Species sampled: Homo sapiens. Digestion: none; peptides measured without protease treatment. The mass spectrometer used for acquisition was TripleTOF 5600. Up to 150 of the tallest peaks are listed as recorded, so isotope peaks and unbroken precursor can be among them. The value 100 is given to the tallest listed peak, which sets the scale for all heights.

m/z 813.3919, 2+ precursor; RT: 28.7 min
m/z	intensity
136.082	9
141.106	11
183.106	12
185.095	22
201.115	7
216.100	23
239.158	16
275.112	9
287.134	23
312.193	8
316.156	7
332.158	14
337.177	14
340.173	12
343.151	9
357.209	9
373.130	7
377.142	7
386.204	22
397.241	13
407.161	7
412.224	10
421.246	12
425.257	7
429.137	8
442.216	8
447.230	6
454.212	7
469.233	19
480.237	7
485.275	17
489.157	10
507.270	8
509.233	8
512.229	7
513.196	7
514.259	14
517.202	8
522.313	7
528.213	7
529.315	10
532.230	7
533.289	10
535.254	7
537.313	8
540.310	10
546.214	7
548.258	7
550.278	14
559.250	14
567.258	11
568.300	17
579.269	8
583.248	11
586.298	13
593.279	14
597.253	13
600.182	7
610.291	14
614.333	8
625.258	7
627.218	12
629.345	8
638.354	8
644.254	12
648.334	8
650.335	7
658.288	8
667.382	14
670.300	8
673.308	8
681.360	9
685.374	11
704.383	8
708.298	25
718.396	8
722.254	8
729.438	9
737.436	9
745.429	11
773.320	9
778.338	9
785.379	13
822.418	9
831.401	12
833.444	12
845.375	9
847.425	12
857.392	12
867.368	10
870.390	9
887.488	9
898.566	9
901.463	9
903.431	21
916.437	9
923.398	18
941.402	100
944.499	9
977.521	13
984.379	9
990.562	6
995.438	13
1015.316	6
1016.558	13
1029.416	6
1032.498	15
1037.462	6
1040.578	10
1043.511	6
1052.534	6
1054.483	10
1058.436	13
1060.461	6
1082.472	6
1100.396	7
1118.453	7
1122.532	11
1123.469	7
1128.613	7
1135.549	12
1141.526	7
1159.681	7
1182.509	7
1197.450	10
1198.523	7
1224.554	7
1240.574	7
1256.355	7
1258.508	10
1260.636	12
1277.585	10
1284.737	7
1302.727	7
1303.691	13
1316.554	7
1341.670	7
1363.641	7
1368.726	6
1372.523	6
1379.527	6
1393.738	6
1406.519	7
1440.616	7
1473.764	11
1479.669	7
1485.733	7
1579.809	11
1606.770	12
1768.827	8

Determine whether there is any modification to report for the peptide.
No.

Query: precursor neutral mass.
It comes to 1624.769 Da, via (m/z − 1.00728) × 2.

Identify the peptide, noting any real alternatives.
* TNAVVTVPAYFNDSQ (very high)

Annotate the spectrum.
b(2) = 216.100; b(3) = 287.134; b(4) = 386.204; b(5) = 485.275; b(6)-18 = 568.300; int PAYFN = 593.279; b(7)-18 = 667.382; y(6) = 773.320; y(8)-18 = 923.398; y(8) = 941.402; b(10) = 1016.558; y(10) = 1141.526; y(11) = 1240.574; b(12)-17 = 1260.636

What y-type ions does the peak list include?
y6, y8, y10 and y11.

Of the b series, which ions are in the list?
b2, b3, b4, b5 and b10.